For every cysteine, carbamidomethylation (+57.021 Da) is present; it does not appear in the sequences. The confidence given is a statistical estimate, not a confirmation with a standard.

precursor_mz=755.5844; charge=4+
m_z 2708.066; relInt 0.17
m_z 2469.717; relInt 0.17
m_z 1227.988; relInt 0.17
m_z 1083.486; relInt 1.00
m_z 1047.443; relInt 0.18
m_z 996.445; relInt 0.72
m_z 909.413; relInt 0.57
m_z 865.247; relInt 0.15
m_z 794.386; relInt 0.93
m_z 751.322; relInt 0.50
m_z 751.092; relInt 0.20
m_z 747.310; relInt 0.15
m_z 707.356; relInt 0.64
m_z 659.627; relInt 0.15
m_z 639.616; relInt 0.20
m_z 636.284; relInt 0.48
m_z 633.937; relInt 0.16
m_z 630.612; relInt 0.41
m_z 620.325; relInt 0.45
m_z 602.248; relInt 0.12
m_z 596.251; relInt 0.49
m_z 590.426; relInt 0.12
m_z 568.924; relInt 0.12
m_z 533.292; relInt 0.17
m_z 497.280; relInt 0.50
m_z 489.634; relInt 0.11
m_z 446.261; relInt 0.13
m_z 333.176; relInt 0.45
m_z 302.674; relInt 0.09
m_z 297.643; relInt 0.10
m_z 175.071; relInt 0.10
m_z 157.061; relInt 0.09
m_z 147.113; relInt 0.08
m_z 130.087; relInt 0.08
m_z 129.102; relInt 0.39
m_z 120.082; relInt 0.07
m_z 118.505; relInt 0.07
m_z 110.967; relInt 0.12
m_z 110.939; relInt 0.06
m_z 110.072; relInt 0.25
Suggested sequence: EEDKIHHSSESKDDQ[Deamidated]GLSSDSSSSLGEK (prob. 80%); or EEDKIHHSSESKDDQGLSSDSSSSLGEK at M+1 (prob. 10%)
Protein match: Intron Large complex component GCFC2 (GCFC2, P16383) | Neutral mass: 3018.308 Da
Peak identities, assuming the first: Imm-H at 110.072, y1-H2O at 129.102, y1-NH3 at 130.087, y1 at 147.113, SS-H2O internal at 157.061, SS internal at 175.071, y3 at 333.176, y4 at 446.261, y5 at 533.292, y6 at 620.325, y7 at 707.356, precursor-NH3 4+ at 751.322, y8 at 794.386, y9 at 909.413, y10 at 996.445, b19-NH3 2+ at 1047.443, y11 at 1083.486

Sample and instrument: In terms of species, the sample is from Homo sapiens. Fragmentation = HCD.